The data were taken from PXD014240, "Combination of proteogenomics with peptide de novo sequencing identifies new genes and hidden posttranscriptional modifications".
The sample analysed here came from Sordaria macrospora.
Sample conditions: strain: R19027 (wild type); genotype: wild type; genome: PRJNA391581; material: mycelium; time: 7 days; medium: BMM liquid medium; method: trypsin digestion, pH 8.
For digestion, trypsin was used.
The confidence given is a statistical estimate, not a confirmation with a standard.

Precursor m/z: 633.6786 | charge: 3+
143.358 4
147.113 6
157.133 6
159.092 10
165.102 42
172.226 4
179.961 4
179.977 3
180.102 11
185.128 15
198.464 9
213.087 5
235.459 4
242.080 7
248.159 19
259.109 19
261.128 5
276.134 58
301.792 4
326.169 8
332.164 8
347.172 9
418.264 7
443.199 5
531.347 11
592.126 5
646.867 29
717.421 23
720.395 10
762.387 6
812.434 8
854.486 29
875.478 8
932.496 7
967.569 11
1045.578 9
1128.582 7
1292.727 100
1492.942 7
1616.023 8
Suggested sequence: FQALM(ox)PDILHWLGITK - firm
PTMs: oxidation on M5
Formula: C90H139N21O22S
Monoisotopic mass: 1898.0124 Da
Bonds covered: 11 of 15
Protein: GTP cyclohydrolase II (SMACR_07018, A0A8S8ZCW7)
Precursor neutral mass: 1898.014 Da
Residues the ladder does not order: F1-Q2, P6-I8, G13-I14
Ions assigned: y1 147.113, int. AL-CO 157.133, immonium W 159.092, int. AL 185.128, int. PD 213.087, y2 248.159, b2-NH3 259.109, b2 276.134, int. PDI 326.169, int. ALM(ox) 332.164, b3 347.172, y4 418.264, y5 531.347, y11++ 646.867, y6 717.421, y12++ 720.395, int. PDILHW 762.387, y14++ 812.434, y7 854.486, y8 967.569, y11 1292.727